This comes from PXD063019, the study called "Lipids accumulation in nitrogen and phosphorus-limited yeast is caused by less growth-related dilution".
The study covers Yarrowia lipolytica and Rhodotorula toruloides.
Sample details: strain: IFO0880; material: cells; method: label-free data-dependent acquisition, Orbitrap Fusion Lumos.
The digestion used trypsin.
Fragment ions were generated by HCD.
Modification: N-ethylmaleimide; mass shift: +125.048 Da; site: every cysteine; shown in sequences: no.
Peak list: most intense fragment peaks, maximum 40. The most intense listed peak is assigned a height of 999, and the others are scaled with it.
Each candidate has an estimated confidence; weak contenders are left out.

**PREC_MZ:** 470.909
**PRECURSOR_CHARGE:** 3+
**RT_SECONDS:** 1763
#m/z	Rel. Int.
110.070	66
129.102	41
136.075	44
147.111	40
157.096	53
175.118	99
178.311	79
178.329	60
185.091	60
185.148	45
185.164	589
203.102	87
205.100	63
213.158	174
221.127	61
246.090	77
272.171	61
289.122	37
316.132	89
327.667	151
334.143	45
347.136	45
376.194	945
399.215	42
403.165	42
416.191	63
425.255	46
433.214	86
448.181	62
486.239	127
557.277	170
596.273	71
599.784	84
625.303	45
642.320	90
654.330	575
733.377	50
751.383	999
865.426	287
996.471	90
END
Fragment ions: 175.118 (y1+); 399.215 (y3+); 486.239 (y4+); 557.277 (y5+); 654.330 (y6+); 327.667 (y6++); 751.383 (y7+); 376.194 (y7++); 865.426 (y8+); 433.214 (y8++); 996.471 (y9+); 599.784 (y11++); 213.158 (b2+); 733.377 (y7-H2O+); 642.320 (b6-H2O+); 185.164 (a2+); 185.091 (internal-TT-H2O); 203.102 (internal-TT); 246.090 (internal-MN); 316.132 (internal-TTM-H2O); 334.143 (internal-TTM); 347.136 (internal-TMN); 448.181 (internal-TTMN); 110.070 (immonium H)
Sequence: VLTTMNPPASSHR
Confidence: 99%
Modifications: none
Monoisotopic mass: 1409.7085 Da
Intensity explained: 86%
Neutral mass: 1409.705 Da
Residues whose order the peaks leave open: V1-L2, S11-H12